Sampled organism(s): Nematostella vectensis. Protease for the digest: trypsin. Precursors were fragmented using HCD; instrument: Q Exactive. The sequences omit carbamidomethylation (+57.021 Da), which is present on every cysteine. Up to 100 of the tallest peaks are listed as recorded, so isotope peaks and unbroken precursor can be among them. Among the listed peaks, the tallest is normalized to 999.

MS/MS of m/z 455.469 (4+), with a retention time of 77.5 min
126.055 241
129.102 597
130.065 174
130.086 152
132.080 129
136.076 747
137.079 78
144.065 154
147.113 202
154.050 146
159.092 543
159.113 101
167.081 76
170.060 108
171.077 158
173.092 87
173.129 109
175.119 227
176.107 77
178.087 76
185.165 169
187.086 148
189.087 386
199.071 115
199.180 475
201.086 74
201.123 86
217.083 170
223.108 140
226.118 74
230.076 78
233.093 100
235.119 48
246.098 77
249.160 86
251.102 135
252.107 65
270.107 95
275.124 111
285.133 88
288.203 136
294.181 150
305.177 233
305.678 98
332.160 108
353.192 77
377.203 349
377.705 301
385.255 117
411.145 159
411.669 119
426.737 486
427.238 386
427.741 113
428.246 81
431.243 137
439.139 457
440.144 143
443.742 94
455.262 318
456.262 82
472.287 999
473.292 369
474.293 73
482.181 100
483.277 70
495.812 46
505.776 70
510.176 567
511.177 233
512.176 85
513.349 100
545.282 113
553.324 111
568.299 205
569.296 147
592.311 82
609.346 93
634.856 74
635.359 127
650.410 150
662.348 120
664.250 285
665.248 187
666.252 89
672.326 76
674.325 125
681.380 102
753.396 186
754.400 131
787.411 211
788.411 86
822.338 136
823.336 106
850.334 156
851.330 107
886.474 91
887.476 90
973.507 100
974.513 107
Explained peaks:
129.102,y1-18
130.086,y1-17
147.113,y1
189.087,a2
199.071,b2-18
217.083,b2
294.181,y2
431.243,y3
505.776,y8^2
568.299,y4
672.326,y11^2
681.380,y5
Sequences that fit:
- SEMKDSMESLIHHFK [0.90]
Modified residues: none
Calculated mass: 1817.8440 Da
Share of listed intensity explained: 14%
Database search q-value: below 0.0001
Protein: Complex I-49kD (NEMVEDRAFT_v1g110807, A7SAD2)
Order not shown by the fragments: S1-E2, M3-K4, D5-M7, E8-L10
Apparently also in the isolation window: IIYSVLEHNFK/3 at m/z 454.92, with y4 545.282, y5 674.325, y6 787.411, y7 886.474, y8 973.507